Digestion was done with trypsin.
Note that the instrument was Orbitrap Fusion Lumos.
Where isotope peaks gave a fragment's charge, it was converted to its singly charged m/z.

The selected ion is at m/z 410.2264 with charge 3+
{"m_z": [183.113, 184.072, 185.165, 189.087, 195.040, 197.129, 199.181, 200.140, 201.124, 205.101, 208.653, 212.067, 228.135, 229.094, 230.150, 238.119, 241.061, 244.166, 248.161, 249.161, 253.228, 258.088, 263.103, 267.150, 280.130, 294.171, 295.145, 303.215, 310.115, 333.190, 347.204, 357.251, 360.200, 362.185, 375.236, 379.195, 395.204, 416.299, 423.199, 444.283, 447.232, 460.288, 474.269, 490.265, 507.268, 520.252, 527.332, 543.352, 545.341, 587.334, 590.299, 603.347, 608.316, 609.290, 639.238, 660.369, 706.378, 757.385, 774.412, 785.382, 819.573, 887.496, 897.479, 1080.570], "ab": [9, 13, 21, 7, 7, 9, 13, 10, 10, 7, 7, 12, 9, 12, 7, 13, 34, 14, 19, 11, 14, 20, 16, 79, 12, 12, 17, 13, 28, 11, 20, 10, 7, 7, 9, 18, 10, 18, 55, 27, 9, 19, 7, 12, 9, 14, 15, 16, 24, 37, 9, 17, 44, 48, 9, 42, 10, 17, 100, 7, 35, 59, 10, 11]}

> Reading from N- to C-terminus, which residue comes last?
That is arginine (R).

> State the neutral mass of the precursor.
Computed: 1227.657 Da. Method: (m/z − 1.00728) × 3.

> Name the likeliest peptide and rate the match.
NNLLNDEIKR, probability 0.99

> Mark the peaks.
- y(2), 303.215
- y(3), 416.299
- y(3)++, 208.653
- y(4), 545.341
- y(5), 660.369
- y(6), 774.412
- y(7), 887.496
- b(2), 229.094
- y(3)-NH3++, 200.140
- y(4)-H2O, 527.332
- y(6)-NH3, 757.385
- y(6)-NH3++, 379.195
- b(2)-NH3, 212.067

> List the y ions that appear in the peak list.
y2, y3, y4, y5, y6 and y7.